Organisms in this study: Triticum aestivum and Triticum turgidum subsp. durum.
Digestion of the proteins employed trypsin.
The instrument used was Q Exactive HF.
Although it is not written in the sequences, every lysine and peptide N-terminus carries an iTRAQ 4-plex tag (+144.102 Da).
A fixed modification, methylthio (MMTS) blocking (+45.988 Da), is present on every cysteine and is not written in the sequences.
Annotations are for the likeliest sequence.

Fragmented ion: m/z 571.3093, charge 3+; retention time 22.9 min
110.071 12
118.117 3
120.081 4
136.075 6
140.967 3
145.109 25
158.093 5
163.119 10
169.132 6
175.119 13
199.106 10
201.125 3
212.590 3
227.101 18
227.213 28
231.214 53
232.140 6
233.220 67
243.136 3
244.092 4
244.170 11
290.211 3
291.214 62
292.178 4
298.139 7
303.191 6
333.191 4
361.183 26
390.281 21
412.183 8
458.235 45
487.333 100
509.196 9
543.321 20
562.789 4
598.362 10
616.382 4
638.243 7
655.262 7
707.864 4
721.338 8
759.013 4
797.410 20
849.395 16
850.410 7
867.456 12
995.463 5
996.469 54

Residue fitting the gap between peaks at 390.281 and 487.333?
Gap 97.052: proline (P), residue mass 97.053.

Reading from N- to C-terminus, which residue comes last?
K, that is, lysine.

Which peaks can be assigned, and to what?
y1: 291.21
y2: 390.28
y3: 487.33
y3²⁺: 244.17
y4: 616.38
b1: 232.14
b2: 361.18
b3: 458.24
b6: 797.41
y4-H2O: 598.36
y9-NH3²⁺: 562.79
a2: 333.19
int EP-CO: 199.11
int EP: 227.10
int NE: 244.09
int PEA: 298.14
int PEAN: 412.18
int PEANNE: 655.26
cleaved tag: 145.11

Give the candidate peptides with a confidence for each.
SEPIPEANNEPVK
How sure: 99%

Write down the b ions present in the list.
b1, b2, b3 and b6.

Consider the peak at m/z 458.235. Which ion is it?
The ion observed at m/z 458.235 is b3. It represents the first 3 residues (SEP), charge 1+.

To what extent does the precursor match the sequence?
Theoretical m/z 571.3083; mass error +1.7 ppm.

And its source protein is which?
Protein disulfide-isomerase (PDI, P52589, Triticum aestivum), residues 373 to 385; number of other genes with the same peptide: 18.